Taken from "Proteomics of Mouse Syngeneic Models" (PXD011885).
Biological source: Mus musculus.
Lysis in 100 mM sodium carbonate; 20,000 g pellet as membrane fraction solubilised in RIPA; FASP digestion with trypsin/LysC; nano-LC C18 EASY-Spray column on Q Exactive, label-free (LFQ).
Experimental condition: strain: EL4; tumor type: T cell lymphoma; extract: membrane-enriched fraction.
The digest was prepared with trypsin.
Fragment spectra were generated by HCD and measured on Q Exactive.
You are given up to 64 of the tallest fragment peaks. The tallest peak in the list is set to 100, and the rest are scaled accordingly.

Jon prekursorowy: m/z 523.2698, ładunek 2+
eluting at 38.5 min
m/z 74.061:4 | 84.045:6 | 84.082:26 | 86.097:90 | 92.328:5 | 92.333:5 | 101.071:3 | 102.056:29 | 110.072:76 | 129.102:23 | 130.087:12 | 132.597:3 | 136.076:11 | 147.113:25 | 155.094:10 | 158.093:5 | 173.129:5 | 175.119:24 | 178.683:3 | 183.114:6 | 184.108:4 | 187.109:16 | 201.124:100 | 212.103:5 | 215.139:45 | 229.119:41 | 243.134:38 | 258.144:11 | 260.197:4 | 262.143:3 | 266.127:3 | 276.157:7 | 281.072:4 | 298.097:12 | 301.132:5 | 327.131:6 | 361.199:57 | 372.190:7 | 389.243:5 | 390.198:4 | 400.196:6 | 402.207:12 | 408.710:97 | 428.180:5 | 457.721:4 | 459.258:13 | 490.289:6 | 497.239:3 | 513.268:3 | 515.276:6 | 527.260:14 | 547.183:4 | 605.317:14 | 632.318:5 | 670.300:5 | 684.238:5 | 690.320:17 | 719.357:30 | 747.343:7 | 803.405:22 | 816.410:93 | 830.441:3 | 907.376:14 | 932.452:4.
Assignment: LEIYHQDK (prob. 98%)
Modified residues: none
Precursor error: +1.0 ppm
Bonds covered: 7 of 7
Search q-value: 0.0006
Labelled peaks:
- 147.11: y1
- 262.14: y2
- 390.20: y3
- 527.26: y4
- 690.32: y5
- 803.41: y6
- 402.21: y6++
- 932.45: y7
- 243.13: b2
- 129.10: y1-H2O
- 130.09: y1-NH3
- 372.19: y3-H2O
- 457.72: y7-H2O++
- 215.14: a2
- 84.05: E-H2O immonium
- 84.08: K-NH3 immonium
- 86.10: L/I immonium
- 101.07: Q immonium
- 102.06: E immonium
- 110.07: H immonium
- 136.08: Y immonium
Likely also present: VEPNDTLEK/2 at m/z 522.76, with b2 229.12, y2 276.16, y3 389.24, y4 490.29, y5 605.32, y6 719.36, y7 816.41